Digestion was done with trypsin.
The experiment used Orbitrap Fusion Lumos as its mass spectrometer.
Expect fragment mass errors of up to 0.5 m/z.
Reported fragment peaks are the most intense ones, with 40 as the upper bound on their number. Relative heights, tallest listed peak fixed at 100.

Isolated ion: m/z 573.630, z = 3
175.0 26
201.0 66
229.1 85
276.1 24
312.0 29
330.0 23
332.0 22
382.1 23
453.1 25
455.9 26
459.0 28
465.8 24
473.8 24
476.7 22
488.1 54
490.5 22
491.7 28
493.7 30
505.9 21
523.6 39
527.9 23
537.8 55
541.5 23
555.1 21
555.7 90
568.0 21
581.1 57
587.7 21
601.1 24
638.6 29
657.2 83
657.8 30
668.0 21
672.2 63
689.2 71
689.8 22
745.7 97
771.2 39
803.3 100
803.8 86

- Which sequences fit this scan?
  IDITDDVM(ox)KALNAGAR
Match confidence: 0.99

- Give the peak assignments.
  175.0 y1, 488.1 y5, 601.1 y6, 672.2 y7, 523.6 y10++, 581.1 y11++, 638.6 y12++, 689.2 y13++, 745.7 y14++, 803.3 y15++, 229.1 b2, 201.0 a2

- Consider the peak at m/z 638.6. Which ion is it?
  You are looking at y12++ at m/z 638.6, which corresponds to the last 12 residues (DDVMKALNAGAR), charge 2+.

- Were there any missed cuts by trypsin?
  1 skipped, after K9.

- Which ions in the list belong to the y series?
  y1, y5, y6, y7, y10, y11, y12, y13, y14 and y15.